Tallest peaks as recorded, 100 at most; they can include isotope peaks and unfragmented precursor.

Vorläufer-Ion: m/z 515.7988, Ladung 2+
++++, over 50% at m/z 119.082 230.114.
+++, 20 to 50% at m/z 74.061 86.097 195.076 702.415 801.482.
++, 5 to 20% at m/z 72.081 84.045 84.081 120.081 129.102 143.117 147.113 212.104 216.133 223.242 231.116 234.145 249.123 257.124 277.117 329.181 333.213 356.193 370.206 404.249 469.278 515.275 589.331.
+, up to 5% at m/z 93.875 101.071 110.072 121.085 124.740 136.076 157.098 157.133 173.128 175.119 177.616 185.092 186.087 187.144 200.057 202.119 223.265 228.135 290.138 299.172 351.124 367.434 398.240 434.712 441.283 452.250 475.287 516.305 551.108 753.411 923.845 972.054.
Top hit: TQVLNAAVSK
Posterior probability: 0.99
Mass error: +1.2 ppm
Precursor neutral mass: 1029.583 Da
Stretches of unproven order: T1-Q2
Fragment annotation:
y1 147.113
y2 234.145
y3 333.213
y4 404.249
y5 475.287
y6 589.331
y7 702.415
y8 801.482
b2 230.114
b3 329.181
y1-H2O 129.102
y2-H2O 216.133
b2-H2O 212.104
a1 74.061
a2 202.119
internal-NA 186.087
internal-QV 228.135
internal-NAA 257.124
internal-LNA 299.172
internal-NAAV 356.193
internal-LNAA 370.206
internal-VLNA 398.240
V immonium 72.081
Q-NH3 immonium 84.045
K-NH3 immonium 84.081
L/I immonium 86.097
Q immonium 101.071
b2 M+1 231.116

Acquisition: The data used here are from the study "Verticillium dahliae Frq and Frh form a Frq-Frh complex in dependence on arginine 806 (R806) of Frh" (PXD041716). organism=Verticillium dahliae JR2. Sample conditions: strain: JR2; material: mycelium; medium: simulated xylem medium; time: 2 days; extract: GFP pull-down eluate. Proteolysis was carried out with trypsin. What were the spectra measured on? Q Exactive HF. Note that fragments of known charge are reported as if singly charged.